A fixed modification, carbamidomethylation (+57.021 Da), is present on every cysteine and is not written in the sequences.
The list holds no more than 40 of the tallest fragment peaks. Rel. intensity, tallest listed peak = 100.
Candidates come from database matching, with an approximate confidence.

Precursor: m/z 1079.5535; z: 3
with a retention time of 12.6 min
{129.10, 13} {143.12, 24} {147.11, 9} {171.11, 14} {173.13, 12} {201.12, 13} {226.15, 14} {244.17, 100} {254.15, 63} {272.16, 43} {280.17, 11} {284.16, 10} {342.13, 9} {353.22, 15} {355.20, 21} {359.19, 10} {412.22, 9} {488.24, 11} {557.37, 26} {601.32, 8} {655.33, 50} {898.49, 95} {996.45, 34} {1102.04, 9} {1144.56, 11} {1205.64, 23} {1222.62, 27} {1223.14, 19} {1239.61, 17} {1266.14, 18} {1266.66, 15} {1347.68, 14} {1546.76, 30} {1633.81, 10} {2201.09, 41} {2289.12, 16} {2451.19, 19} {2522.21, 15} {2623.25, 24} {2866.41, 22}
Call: GITVTAYSPLGSPDRPWAKPEDPSLLEDPK, 90%
Modified residues: none
Calculated mass: 3235.6401 Da
Bonds covered: 13 of 29
Matched peaks: 129.10 y1-H2O; 143.12 a2; 147.11 y1; 171.11 b2; 173.13 int TV-CO; 201.12 int TV; 226.15 y2-H2O; 244.17 y2; 254.15 b3-H2O; 272.16 b3; 342.13 int PED; 353.22 b4-H2O; 355.20 int KPE; 359.19 y3; 488.24 y4; 601.32 y5; 655.33 int PSLLED; 898.49 y8; 1222.62 y22++; 1239.61 y11; 1266.14 y23++; 1347.68 y24++; 2866.41 y26

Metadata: Enzyme: trypsin. The mass spectrometer used for acquisition was Orbitrap Fusion Lumos.